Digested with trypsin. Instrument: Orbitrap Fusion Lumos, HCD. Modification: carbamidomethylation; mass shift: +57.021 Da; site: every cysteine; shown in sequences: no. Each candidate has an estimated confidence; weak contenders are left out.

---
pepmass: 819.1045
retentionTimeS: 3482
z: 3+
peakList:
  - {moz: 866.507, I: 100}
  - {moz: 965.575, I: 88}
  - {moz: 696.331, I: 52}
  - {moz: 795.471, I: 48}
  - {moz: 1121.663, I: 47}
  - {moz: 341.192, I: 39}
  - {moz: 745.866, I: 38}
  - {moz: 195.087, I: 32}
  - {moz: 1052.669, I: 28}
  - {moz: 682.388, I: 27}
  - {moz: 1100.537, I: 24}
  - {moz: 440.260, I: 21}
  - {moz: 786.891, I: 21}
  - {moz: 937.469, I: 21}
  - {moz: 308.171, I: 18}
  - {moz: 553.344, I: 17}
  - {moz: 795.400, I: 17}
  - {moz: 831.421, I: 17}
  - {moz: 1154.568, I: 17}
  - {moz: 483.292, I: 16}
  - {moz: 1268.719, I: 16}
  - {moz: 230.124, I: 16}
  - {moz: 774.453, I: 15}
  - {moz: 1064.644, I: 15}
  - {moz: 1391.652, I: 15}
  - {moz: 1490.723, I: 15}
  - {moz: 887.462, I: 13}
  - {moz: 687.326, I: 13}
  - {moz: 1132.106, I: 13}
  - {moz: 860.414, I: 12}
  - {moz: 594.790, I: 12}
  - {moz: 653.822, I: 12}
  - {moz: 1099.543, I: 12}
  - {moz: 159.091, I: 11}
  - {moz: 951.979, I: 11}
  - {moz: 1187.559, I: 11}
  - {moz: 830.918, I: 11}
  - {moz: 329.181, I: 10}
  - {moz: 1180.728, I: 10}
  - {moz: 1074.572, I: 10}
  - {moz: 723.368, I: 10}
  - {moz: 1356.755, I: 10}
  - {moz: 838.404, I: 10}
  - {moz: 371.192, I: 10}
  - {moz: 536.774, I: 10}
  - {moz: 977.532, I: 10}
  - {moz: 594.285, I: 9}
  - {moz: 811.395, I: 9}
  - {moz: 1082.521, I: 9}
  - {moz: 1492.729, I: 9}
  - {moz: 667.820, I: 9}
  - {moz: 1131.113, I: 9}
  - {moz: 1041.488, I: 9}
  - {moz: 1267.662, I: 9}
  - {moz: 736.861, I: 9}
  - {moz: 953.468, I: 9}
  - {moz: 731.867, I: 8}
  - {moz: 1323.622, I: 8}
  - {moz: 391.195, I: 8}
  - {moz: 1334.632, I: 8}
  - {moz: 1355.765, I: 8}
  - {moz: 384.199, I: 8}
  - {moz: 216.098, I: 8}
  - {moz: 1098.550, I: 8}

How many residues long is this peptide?
23 residues.

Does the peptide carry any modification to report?
Negative.

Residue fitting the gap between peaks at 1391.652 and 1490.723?
With a residue mass of 99.068, valine (V) matches the gap of 99.071.

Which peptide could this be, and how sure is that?
GHLTDKADVYSFGVVALEIVHGK (prob. 0.99)

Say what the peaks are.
{"y3": 341.192, "y4": 440.260, "y5": 553.344, "y6": 682.388, "y7": 795.471, "y8": 866.507, "y9": 965.575, "y9++": 483.292, "y10": 1064.644, "y11": 1121.663, "y13": 1355.765, "y20++": 1074.572, "y21++": 1131.113, "b2": 195.087, "b3": 308.171, "b8": 838.404, "b9": 937.469, "b10": 1100.537, "b11": 1187.559, "b11++": 594.285, "b12": 1334.632, "b12++": 667.820, "b13": 1391.652, "b13++": 696.331, "b14": 1490.723, "b14++": 745.866, "b15++": 795.400, "b16++": 830.918, "b17++": 887.462, "b18++": 951.979, "b10-H2O": 1082.521, "b13-H2O++": 687.326, "b14-H2O++": 736.861, "b15-NH3++": 786.891, "int. SFGV": 391.195, "b11++ M+1": 594.790, "b16++ M+1": 831.421}

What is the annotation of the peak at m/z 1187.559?
m/z 1187.559 is labelled b11, which refers to the first 11 residues (GHLTDKADVYS), charge 1+.

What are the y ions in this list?
y3, y4, y5, y6, y7, y8, y9, y10, y11, y13, y20 and y21.

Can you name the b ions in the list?
b2, b3, b8, b9, b10, b11, b12, b13, b14, b15, b16, b17 and b18.

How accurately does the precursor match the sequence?
Referenced to the computed m/z of 819.1042, the error is +0.4 ppm.